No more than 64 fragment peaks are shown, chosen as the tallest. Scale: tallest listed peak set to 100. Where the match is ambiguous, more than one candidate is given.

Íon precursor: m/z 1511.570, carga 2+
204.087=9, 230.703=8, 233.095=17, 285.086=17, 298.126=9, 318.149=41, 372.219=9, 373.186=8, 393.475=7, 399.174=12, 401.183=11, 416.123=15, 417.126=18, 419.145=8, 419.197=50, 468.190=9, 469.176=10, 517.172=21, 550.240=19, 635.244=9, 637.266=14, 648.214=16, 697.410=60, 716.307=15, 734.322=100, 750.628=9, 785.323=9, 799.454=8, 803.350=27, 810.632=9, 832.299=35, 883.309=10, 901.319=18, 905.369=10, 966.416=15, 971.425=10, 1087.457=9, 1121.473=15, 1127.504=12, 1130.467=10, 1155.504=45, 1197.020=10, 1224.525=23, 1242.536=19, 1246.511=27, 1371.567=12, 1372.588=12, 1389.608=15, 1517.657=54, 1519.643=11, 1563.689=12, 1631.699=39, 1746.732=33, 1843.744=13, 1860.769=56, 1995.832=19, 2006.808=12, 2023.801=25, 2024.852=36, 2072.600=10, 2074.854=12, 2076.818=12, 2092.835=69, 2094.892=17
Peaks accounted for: 285.09 y2 +S(+79.97)V; 416.12 y3 +M; 517.17 y4 +T; 648.21 y5 +M; 832.30 y7 +PS; 417.13 b4; 905.37 b9; 1155.50 b11 +LH; 1242.54 b12 +S; 1389.61 b13 +F; 1517.66 b14 +Q; 1631.70 b15 +N; 1746.73 b16 +D; 1860.77 b17 +N; 318.15 y3-H3PO4; 419.20 y4-H3PO4; 550.24 y5-H3PO4; 637.27 y6-H3PO4; 734.32 y7-H3PO4; 901.32 y8-H3PO4; 1224.53 b12-H2O; 1372.59 b13-NH3; 1843.74 b17-NH3; 2006.81 b18-NH3; 2092.84 b19-H3PO4; 1127.50 a11; 233.10 int(MT)
Top candidate: DDGELGGNFLHSFQNDNYS(+79.97)PSMTMS(+79.97)V, 95%
Modifications: phosphorylation on S19 and phosphorylation on S25
Elemental formula: C121H178N32O51P2S2
Monoisotopic mass: 3021.1235 Da
Backbone bonds with an ion: 14 of 25
Protein match: Single-stranded DNA-binding protein 3 (SSBP3, Q9BWW4)
Residues: 363-388
Protein's organism: Homo sapiens
Measured neutral mass: 3021.125 Da

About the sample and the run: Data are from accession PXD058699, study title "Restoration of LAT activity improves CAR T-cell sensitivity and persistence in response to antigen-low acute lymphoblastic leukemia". Sample source (organism): Homo sapiens. Cleavage enzyme: trypsin. What were the spectra measured on? Q Exactive HF-X. Peaks come from MaxQuant's processed lists, in which most multiply charged fragments are given as 1+.